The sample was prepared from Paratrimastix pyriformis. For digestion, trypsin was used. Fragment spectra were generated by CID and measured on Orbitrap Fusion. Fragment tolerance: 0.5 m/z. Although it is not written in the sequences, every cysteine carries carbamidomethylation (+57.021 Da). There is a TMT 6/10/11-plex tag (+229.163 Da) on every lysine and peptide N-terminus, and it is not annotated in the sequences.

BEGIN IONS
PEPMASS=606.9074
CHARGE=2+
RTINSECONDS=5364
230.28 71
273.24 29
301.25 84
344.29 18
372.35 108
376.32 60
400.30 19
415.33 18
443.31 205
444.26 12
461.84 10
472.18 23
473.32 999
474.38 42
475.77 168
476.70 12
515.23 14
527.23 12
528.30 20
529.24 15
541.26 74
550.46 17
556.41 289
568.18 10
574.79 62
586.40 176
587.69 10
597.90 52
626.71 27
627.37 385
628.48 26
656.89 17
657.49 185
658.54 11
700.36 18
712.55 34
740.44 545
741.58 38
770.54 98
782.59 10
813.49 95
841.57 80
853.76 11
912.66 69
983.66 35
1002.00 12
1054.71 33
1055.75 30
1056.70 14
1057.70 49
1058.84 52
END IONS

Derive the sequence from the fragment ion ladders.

The precursor at m/z 606.9074, charge 2+, has a neutral mass of 1211.800 Da.

For the y series, read from the C-terminus and start from water plus a proton (19.018):
y1 376.32: +357.30 = K(+229.16)
y2 473.32: +97.00 = P
y3 586.40: +113.08 = L/I
y4 657.49: +71.09 = A
y5 770.54: +113.05 = L/I
y6 841.57: +71.03 = A
y7 912.66: +71.09 = A
What is left from the last y ion to MH+: 300.15 = A with the terminal +229.16

The b series goes from the N-terminus, and its starting value is a proton (1.007):
b1 301.25: +300.24 = A with the terminal +229.16
b2 372.35: +71.10 = A
b3 443.31: +70.96 = A
b4 556.41: +113.10 = L/I
b5 627.37: +70.96 = A
b6 740.44: +113.07 = L/I
Difference between MH+ less water and the last b ion: 454.36 = a gap, perhaps K(+229.16) + P

The matching peptide is AAALAIPK; 1211.801 Da is its calculated mass. Telling L from I takes more than these masses.

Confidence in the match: 0.99
Fragment annotation: y1 at 376.32, y2 at 473.32, y3 at 586.40, y4 at 657.49, y5 at 770.54, y6 at 841.57, y7 at 912.66, b1 at 301.25, b2 at 372.35, b3 at 443.31, b4 at 556.41, b5 at 627.37, b6 at 740.44, a1 at 273.24, a6 at 712.55, prec-H2O 2+ at 597.90, b3 M+1 at 444.26, y2 M+1 at 474.38, b5 M+1 at 628.48, y4 M+1 at 658.54, b6 M+1 at 741.58